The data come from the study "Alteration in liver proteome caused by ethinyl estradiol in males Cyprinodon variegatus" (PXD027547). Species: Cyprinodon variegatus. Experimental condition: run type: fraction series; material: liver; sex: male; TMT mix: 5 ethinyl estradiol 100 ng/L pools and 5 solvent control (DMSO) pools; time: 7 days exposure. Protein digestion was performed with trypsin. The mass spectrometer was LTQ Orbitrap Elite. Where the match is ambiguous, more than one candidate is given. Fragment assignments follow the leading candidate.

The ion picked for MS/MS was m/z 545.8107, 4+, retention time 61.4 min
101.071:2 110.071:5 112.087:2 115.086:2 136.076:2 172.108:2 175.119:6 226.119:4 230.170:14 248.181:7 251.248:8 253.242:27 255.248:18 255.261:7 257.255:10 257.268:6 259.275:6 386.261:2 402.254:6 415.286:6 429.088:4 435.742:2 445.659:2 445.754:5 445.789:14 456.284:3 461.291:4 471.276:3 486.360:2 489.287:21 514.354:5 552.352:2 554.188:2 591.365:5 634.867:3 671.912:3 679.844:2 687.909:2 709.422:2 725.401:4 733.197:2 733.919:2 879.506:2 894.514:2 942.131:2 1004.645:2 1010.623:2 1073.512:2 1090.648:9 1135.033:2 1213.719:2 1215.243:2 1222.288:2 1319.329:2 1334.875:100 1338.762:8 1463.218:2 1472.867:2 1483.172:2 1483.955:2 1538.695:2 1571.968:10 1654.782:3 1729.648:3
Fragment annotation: 489.287 = b3, 230.170 = intact tag, 1338.762 = y9, 402.254 = b2, 175.119 = y1, 110.071 = imm. H, 461.291 = a3, 725.401 = y10-17^2, 456.284 = y5^2, 471.276 = b3-18, 1010.623 = y6, 101.071 = imm. Q, 733.919 = y10^2, 112.087 = imm. R-17
Top candidate: (tmt)-TASPQQAQEVHEK(tmt)LR (prob. 99%)
Molecular formula: C88[13C]8H160N26[15N]2O29
Bonds covered: 7 of 14
Protein: Triosephosphate isomerase (A0A3Q2DJX4)
Residues the ladder does not order: T1-A2, P4-Q5, A7-E9, H11-L14